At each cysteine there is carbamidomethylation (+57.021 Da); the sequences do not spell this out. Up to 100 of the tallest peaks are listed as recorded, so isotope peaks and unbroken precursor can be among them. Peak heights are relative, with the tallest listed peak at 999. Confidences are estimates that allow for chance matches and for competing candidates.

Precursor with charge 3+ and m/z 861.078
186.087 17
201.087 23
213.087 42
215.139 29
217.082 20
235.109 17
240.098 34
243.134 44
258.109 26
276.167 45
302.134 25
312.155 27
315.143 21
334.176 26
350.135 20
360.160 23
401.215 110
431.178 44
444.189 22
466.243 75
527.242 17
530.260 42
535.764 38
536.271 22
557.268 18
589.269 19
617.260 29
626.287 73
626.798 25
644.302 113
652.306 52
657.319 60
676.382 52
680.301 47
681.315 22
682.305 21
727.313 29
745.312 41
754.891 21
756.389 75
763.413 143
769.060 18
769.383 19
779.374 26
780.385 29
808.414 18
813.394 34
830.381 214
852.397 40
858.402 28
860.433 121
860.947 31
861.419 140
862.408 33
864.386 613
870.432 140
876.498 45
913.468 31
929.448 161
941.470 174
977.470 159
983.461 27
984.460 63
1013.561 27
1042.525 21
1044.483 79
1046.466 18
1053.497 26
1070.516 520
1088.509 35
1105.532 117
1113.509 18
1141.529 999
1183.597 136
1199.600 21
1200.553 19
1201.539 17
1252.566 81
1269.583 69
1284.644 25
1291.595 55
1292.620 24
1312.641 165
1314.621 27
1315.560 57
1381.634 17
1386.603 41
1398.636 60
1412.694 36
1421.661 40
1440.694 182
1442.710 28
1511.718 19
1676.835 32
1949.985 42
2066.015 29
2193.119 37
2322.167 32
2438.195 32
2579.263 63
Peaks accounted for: 401.215 = y3 +PER; 530.260 = y4 +E; 644.302 = y5 +N; 830.381 = y6 +W; 929.448 = y7 +V; 1044.483 = y8 +D; 1141.529 = y9 +P; 1269.583 = y10 +Q; 1398.636 = y11 +E; 1511.718 = y12 +L; 657.319 = b5; 756.389 = b6 +V; 870.432 = b7 +N; 941.470 = b8 +A; 1070.516 = b9 +E; 535.764 = b9++; 1183.597 = b10 +L; 1312.641 = b11 +E; 1440.694 = b12 +Q; 769.383 = b13++ +P; 626.287 = y5-H2O; 1252.566 = y10-NH3; 1053.497 = b9-NH3; 527.242 = b9-NH3++; 1042.525 = a9; 1284.644 = a11; 186.087 = int(NA); 201.087 = int(AE); 213.087 = int(PD); 215.139 = int(LE-CO); 240.098 = int(EQ-H2O); 243.134 = int(LE); 258.109 = int(EQ); 312.155 = int(PDV)
Proposed peptide: ERLEEVNAELEQPDVWNEPER - near certain
Formula: C110H169N31O41
Monoisotopic mass: 2580.2092 Da
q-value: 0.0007
Species: Enterobacter cloacae
Order not shown by the fragments: E1-E5, P19-R21

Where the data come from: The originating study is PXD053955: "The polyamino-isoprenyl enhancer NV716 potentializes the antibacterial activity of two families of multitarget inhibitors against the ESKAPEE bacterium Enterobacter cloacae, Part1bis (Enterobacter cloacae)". The sample originates from Enterobacter cloacae. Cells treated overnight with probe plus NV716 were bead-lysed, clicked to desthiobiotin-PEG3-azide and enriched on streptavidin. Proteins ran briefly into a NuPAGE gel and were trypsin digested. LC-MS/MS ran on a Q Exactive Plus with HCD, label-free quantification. Experimental condition: strain: ATCC 23355; material: cell lysate; extract: streptavidin enrichment of click-labelled proteins. Digestion was done with trypsin. Instrument = Q Exactive Plus. Processing: isotope clusters collapsed and converted to charge 1; other peaks left as measured.